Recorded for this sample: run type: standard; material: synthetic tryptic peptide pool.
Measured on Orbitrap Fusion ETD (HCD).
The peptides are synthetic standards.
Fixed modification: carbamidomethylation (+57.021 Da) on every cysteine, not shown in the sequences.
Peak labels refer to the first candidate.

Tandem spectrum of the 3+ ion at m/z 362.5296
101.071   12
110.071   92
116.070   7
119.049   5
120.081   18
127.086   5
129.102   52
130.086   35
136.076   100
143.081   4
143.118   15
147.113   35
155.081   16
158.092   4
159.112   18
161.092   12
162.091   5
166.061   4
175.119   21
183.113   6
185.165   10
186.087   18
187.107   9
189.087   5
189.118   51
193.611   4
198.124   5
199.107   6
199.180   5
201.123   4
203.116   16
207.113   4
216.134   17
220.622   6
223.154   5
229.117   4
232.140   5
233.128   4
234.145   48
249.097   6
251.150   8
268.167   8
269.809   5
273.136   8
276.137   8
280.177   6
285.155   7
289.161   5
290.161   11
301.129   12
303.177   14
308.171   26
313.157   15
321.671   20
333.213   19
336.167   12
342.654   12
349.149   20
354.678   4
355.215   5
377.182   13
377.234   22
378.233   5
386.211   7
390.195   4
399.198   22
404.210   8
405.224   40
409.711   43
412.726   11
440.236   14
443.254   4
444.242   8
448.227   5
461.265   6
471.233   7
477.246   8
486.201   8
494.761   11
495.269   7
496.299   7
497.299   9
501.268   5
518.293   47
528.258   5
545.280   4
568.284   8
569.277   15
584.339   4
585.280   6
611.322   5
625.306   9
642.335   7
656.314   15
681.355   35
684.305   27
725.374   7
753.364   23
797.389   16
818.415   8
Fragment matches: {"immonium Y": 136.076, "immonium H": 110.071, "y1-H2O": 129.102, "y2": 234.145, "y5": 518.293, "y7^2": 409.711, "b4": 405.224, "y6": 681.355, "y1": 147.113, "y1-NH3": 130.086, "int(GIH)": 308.171, "b7": 753.364, "a4": 377.234, "int(YGQ)": 349.149, "y3": 333.213, "int(GQ)": 186.087, "int(VS-CO)": 159.112, "y2-H2O": 216.134, "b4^2": 203.116, "b2": 155.081, "b6^2": 313.157, "b7^2": 377.182, "int(HY)": 301.129, "immonium Q": 101.071, "y9^2": 494.761, "int(VS)": 187.107, "b6": 625.306, "int(HYGQ)": 486.201, "b5": 568.284, "y4-NH3": 444.242, "int(IH)": 251.150, "b3": 268.167, "int(HY-CO)": 273.136, "y7": 818.415, "int(GIHY)": 471.233, "y9^2+i": 495.269, "a7": 725.374, "int(GQV)": 285.155, "int(IH-CO)": 223.154, "y5-NH3": 501.268, "a2": 127.086, "a4+i": 378.233, "y4-H2O": 443.254, "int(GQ-CO)": 158.092}
Proposed peptides:
1. PGIHYGQVSK	90%
Calculated mass: 1084.5665 Da | Observed mass: 1084.567 Da